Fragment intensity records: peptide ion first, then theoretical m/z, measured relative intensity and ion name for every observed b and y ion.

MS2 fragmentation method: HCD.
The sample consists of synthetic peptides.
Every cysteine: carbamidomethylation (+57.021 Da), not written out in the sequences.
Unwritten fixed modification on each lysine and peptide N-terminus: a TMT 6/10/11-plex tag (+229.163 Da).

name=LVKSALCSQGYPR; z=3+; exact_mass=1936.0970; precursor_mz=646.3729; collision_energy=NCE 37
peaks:
175.119 (50.0) y1
272.172 (42.0) y2
343.254 (62.0) b1
400.294 (26.0) b3++
435.235 (8.0) y3
442.323 (31.0) b2
443.810 (33.0) b4++
479.328 (66.0) b5++
492.257 (15.0) y4
535.871 (58.0) b6++
615.886 (50.0) b7++
620.315 (14.0) y5
659.402 (35.0) b8++
707.347 (28.0) y6
723.431 (41.0) b9++
748.398 (38.0) y11++
751.942 (100.0) b10++
797.932 (57.0) y12++
833.474 (23.0) b11++
867.378 (40.0) y7
882.000 (23.0) b12++
980.462 (27.0) y8
1051.499 (21.0) y9
1138.531 (48.0) y10

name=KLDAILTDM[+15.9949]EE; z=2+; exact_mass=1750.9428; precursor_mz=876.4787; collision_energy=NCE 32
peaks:
148.060 (1.0) y1
424.138 (8.0) y3
500.334 (43.0) b5++
539.165 (4.0) y4
556.876 (37.0) b6++
587.428 (7.0) b1
607.400 (16.0) b7++
640.213 (3.0) y5
664.913 (100.0) b8++
700.512 (3.0) b2
738.431 (15.0) b9++
753.297 (2.0) y6
802.952 (14.0) b10++
815.539 (23.0) b3
886.576 (15.0) b4
999.660 (23.0) b5
1112.744 (15.0) b6
1213.792 (4.0) b7
1328.819 (7.0) b8

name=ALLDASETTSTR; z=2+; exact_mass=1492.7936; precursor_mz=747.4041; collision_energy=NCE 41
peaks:
175.119 (54.0) y1
276.167 (12.0) y2
301.207 (100.0) b1
363.199 (11.0) y3
414.291 (63.0) b2
464.246 (10.0) y4
527.375 (28.0) b3
565.294 (33.0) y5
642.402 (94.0) b4
694.337 (5.0) y6
713.440 (38.0) b5
781.369 (9.0) y7
800.472 (30.0) b6
852.406 (84.0) y8
929.514 (21.0) b7
967.433 (19.0) y9
1030.562 (5.0) b8
1080.517 (15.0) y10
1131.609 (2.0) b9
1193.601 (13.0) y11

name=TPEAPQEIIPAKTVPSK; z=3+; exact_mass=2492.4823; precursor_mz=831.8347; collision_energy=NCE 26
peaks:
330.218 (2.0) y4++
331.218 (72.0) b1
376.276 (3.0) y1
557.313 (15.0) b3
559.371 (8.0) y6++
560.361 (49.0) y3
628.350 (26.0) b4
643.416 (100.0) y8++
659.429 (7.0) y4
699.958 (17.0) y9++
756.500 (13.0) y10++
760.477 (11.0) y5
821.021 (2.0) y11++
867.514 (19.0) b12++
918.038 (7.0) b13++
933.577 (26.0) y13++
967.572 (42.0) b14++
969.095 (12.0) y14++
982.504 (12.0) b7
1082.143 (52.0) y16++
1095.588 (8.0) b8
1208.672 (17.0) b9
1285.824 (20.0) y8

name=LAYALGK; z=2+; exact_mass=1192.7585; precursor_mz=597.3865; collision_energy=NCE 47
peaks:
343.254 (100.0) b1
376.276 (24.0) y1
414.291 (82.0) b2
433.297 (46.0) y2
546.381 (21.0) y3
577.355 (45.0) b3
617.418 (15.0) y4
648.392 (25.0) b4
761.476 (5.0) b5
780.482 (7.0) y5
818.497 (1.0) b6
851.519 (6.0) y6

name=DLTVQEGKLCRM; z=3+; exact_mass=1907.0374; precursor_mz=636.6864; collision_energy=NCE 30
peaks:
345.197 (66.7) b1
497.280 (100.0) y6++
559.329 (66.7) b3
658.397 (66.7) b4
665.393 (33.3) b8++
721.935 (33.3) b9++
782.431 (66.7) y11++

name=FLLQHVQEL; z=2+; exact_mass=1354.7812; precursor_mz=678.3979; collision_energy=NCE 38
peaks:
132.102 (9.0) y1
261.145 (1.0) y2
377.239 (10.0) b1
389.203 (3.0) y3
434.766 (74.0) b5++
484.300 (17.0) b6++
490.323 (23.0) b2
548.329 (15.0) b7++
603.407 (33.0) b3
612.851 (6.0) b8++
625.330 (3.0) y5
731.465 (100.0) b4
868.524 (16.0) b5
967.593 (3.0) b6

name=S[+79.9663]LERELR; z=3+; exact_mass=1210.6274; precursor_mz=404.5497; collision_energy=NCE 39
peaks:
175.119 (100.0) y1
209.126 (14.0) y3++
287.177 (39.0) y4++
288.203 (80.0) y2
351.698 (15.0) y5++
397.169 (10.0) b1
408.240 (8.0) y6++
417.246 (39.0) y3

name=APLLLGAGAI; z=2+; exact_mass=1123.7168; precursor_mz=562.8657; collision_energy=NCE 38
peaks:
132.102 (18.0) y1
203.139 (9.0) y2
260.160 (4.0) y3
301.207 (13.0) b1
331.198 (1.0) y4
388.219 (1.0) y5
511.344 (30.0) b3
624.428 (100.0) b4
737.512 (17.0) b5
794.534 (23.0) b6
865.571 (6.0) b7
922.592 (10.0) b8
993.629 (2.0) b9

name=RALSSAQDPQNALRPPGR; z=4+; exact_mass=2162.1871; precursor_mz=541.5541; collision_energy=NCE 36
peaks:
175.119 (9.0) y1
193.639 (2.0) b1++
213.627 (1.0) y4++
229.158 (1.0) b2++
369.212 (3.0) y10+++
372.732 (4.0) b5++
383.738 (1.0) y7++
408.250 (5.0) b6++
426.246 (14.0) y4
440.759 (2.0) y8++
472.280 (9.0) b7++
504.789 (3.0) y9++
529.793 (87.0) b8++
553.315 (100.0) y10++
578.320 (2.0) b9++
579.990 (3.0) b14+++
593.315 (1.0) y17+++
610.828 (6.0) y11++
642.349 (4.0) b10++
663.699 (2.0) b17+++
674.858 (4.0) y12++
699.370 (2.0) b11++
710.376 (4.0) y13++
734.889 (3.0) b12++
744.457 (1.0) b5
753.892 (3.0) y14++
797.408 (2.0) y15++
815.494 (2.0) b6
1058.579 (3.0) b8

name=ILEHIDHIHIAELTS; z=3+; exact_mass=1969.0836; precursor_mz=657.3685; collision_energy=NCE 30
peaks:
106.050 (5.8) y1
207.098 (33.3) y2
320.182 (1.4) y3
343.254 (5.8) b1
361.724 (20.3) b4++
418.266 (4.3) b5++
456.338 (2.9) b2
475.779 (13.0) b6++
544.309 (21.7) b7++
585.381 (15.9) b3
600.851 (20.3) b8++
669.380 (84.1) b9++
722.440 (11.6) b4
725.922 (40.6) b10++
761.441 (33.3) b11++
825.962 (100.0) b12++
835.524 (2.9) b5
882.504 (18.8) b13++
883.488 (5.8) y8
950.551 (8.7) b6
1087.610 (4.3) b7
1200.694 (5.8) b8

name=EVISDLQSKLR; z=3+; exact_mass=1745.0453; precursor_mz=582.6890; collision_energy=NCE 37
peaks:
175.119 (14.0) y1
288.203 (2.0) y2
359.213 (14.0) b1
366.750 (2.0) y4++
430.779 (2.0) y5++
458.281 (15.0) b2
487.321 (100.0) y6++
544.835 (2.0) y7++
571.365 (12.0) b3
588.351 (4.0) y8++
644.893 (7.0) y9++
658.397 (5.0) b4
694.427 (13.0) y10++
729.932 (8.0) b9++
732.493 (3.0) y4
773.424 (50.0) b5
786.474 (10.0) b10++
860.552 (2.0) y5
886.508 (4.0) b6
973.636 (2.0) y6
1088.662 (1.0) y7
1175.695 (5.0) y8
1288.779 (2.0) y9

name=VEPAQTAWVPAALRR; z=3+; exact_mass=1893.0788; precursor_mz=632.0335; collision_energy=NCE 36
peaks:
175.119 (38.9) y1
329.239 (8.3) b1
342.219 (61.1) y6++
391.753 (11.1) y7++
458.281 (38.9) b2
484.793 (5.6) y8++
520.312 (2.8) y9++
555.334 (5.6) b3
570.835 (2.8) y10++
586.378 (5.6) y5
626.371 (47.2) b4
683.431 (100.0) y6
718.910 (22.2) y13++
754.430 (25.0) b5
782.500 (13.9) y7
855.477 (16.7) b6
860.491 (11.1) b14++
926.514 (75.0) b7
968.579 (11.1) y8
1039.616 (5.6) y9
1112.594 (19.4) b8
1140.664 (2.8) y10
1211.662 (8.3) b9